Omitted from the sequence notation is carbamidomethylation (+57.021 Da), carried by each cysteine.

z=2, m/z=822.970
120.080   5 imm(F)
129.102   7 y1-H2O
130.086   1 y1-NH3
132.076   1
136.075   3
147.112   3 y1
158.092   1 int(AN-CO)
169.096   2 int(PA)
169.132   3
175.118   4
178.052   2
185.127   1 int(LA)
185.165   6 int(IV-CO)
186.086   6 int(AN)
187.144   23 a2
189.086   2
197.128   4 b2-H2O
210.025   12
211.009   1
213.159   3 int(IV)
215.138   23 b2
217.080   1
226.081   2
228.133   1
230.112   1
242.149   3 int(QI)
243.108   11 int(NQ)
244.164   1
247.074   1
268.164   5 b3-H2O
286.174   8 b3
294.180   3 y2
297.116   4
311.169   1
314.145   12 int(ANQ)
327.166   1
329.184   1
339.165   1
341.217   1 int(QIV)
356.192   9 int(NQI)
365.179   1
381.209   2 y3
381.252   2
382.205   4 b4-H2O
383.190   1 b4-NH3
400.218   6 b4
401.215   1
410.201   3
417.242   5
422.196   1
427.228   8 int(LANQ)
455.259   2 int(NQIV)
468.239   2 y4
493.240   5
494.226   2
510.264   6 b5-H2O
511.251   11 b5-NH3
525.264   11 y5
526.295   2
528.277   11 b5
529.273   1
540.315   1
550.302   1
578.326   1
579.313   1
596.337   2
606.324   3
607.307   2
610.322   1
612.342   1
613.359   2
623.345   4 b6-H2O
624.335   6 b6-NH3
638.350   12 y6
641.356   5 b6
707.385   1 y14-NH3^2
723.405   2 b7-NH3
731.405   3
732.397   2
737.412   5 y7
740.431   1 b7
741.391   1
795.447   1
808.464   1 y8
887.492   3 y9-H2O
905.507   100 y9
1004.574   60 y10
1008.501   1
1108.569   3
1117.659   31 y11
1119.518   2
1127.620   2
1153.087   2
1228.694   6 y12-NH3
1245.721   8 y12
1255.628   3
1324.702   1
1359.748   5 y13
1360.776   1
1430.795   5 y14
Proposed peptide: TLANQIVPAVLGSSFK
How sure: firm
Modifications: none | Formula: C75H125N19O22 | Calculated mass: 1643.9247 Da | Explained intensity: 81% | Bond coverage: 14 of 15 | Protein match: Elongation factor G 2 (fusB, Q9I244) | Position in protein: 257-272 | Taxon: Pseudomonas aeruginosa | Observed mass: 1643.925 Da | Stretches of unproven order: T1-L2

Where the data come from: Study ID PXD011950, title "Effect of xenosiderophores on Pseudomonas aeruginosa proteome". The sample comes from Pseudomonas aeruginosa PAO1. Digestion of the proteins employed trypsin. MS used: Q Exactive.